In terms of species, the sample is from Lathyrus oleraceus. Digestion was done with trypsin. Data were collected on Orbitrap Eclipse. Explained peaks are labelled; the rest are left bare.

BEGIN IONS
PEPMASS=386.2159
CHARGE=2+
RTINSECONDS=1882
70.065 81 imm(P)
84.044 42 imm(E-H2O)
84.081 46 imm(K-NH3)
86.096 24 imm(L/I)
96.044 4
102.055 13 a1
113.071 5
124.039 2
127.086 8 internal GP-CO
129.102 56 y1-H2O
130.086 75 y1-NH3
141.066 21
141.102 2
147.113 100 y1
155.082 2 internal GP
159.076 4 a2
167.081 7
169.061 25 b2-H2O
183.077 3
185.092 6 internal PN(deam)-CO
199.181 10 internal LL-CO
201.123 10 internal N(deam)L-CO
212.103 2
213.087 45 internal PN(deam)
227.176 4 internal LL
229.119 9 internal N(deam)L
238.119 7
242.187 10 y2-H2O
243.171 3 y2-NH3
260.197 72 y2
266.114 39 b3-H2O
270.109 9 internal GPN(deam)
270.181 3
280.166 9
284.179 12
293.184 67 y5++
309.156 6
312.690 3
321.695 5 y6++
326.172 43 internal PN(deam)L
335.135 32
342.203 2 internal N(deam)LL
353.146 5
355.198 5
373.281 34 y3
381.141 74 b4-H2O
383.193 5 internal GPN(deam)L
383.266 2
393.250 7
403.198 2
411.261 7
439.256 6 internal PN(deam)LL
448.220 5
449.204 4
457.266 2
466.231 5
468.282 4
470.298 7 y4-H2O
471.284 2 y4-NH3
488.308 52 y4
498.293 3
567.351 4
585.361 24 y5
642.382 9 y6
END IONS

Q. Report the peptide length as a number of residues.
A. Its length is 7 residues.

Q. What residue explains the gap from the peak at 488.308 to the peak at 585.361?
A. For a gap of 97.053, the match is proline (P), with residue mass 97.053.

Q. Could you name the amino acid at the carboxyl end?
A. That is lysine (K).

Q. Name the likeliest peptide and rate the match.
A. EGPN(deam)LLK (confidence 0.99)

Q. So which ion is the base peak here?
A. The peak at m/z 147.113 belongs to y1, i.e. the last residue (K), charge 1+.

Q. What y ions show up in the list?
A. y1, y2, y3, y4, y5 and y6.

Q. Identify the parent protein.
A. Photosystem I reaction center subunit II, chloroplastic (KIW84_046436, A0A9D4XR09, Pisum sativum), residues 120 to 126; the same sequence is also encoded elsewhere (other genes: 1).

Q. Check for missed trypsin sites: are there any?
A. No missed sites.